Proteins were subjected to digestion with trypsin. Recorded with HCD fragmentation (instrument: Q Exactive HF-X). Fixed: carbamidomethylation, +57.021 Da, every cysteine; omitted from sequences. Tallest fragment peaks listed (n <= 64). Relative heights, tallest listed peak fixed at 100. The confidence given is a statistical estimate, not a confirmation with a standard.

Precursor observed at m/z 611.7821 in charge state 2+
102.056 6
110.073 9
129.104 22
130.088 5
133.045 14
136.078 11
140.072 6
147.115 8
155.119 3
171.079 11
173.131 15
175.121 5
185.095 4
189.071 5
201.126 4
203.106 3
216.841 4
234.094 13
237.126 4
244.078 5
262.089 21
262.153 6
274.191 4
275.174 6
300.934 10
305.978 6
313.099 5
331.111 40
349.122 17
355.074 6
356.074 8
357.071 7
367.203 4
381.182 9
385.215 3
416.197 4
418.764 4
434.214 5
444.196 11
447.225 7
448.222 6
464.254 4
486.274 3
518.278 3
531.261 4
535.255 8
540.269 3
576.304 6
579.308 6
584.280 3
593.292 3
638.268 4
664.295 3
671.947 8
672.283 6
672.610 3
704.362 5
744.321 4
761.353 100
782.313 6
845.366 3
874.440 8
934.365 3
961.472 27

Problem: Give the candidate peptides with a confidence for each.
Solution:
1) CTSLPESGESR, 0.99

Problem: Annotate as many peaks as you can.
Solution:
  102.06 immonium E
  133.05 a1
  173.13 int. SL-CO
  175.12 y1
  201.13 int. SL
  234.09 a2
  244.08 b2-H2O
  262.09 b2
  262.15 y2
  331.11 b3-H2O
  349.12 b3
  381.18 y7 2+
  444.20 b4-H2O
  448.22 y4
  535.26 y5
  664.30 y6
  744.32 y7-NH3
  761.35 y7
  874.44 y8
  961.47 y9

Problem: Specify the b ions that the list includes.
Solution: b2 and b3.

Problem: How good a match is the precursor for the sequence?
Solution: The error is +16.4 ppm, given a calculated m/z of 611.7721.

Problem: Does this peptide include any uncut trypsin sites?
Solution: The peptide contains none.

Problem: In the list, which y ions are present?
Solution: y1, y2, y4, y5, y6, y7, y8 and y9.